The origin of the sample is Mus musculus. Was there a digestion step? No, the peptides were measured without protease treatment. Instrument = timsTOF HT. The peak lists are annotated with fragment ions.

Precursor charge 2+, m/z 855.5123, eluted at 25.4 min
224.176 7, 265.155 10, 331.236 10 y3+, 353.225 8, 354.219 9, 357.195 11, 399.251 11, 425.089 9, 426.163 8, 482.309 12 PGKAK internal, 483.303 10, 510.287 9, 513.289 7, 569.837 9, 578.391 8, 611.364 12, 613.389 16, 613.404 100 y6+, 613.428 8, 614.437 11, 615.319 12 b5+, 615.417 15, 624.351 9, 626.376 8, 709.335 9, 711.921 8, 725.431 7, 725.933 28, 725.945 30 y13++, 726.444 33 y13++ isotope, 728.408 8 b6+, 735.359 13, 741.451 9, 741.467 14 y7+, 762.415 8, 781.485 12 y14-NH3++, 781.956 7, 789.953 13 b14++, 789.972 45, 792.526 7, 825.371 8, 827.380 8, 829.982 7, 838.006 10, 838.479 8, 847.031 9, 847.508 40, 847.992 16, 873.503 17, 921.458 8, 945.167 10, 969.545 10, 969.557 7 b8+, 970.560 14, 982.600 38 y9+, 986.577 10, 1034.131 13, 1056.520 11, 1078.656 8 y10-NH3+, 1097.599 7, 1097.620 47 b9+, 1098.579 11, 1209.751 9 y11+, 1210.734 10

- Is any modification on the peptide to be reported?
  No, there is none to report.

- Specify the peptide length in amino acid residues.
  Length: 15 residues.

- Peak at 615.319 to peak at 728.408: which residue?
  The gap equals 113.089 and corresponds to leucine or isoleucine (L/I), which has a residue mass of 113.084.

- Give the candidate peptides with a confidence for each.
  MKLQNLQLQPGKAKL
Probability: 99%
Other candidates: none

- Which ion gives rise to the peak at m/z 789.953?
  Ion b14++ is the peak at m/z 789.953: the first 14 residues (MKLQNLQLQPGKAK), charge 2+.